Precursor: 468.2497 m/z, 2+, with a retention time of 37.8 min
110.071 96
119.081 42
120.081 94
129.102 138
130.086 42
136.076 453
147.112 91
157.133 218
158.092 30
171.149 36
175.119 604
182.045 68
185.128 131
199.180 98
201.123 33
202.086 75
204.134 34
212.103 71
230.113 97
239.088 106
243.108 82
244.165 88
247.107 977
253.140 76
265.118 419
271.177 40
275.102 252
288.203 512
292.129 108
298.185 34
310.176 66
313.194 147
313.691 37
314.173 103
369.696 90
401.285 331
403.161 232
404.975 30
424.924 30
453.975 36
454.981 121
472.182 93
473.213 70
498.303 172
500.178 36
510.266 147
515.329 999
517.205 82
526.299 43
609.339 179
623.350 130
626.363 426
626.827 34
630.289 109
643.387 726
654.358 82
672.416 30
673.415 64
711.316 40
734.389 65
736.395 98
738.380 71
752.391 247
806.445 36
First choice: EYQNLLR
Confidence: 0.99
Modifications: none
Formula: C41H66N12O13
Explained intensity: 54%
Backbone bonds with an ion: 6 of 6
Source protein: Mitogen-activated protein kinase kinase kinase 15 (MAP3K15, Q6ZN16)
Protein's organism: Homo sapiens
Neutral mass: 934.485 Da
Annotated peaks: immonium Y = 136.076; y1-NH3 = 158.092; y1 = 175.119; internal QN = 243.108; a2 = 265.118; y2-NH3 = 271.177; b2-H2O = 275.102; y2 = 288.203; internal YQ = 292.129; y3 = 401.285; b3-H2O = 403.161; y4-NH3 = 498.303; y4 = 515.329; b4-H2O = 517.205; y5-NH3 = 626.363; b5-H2O = 630.289; y5 = 643.387; y6 = 806.445

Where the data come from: Sample species: Homo sapiens. The proteins had been digested by trypsin. Fragmentation technique: HCD.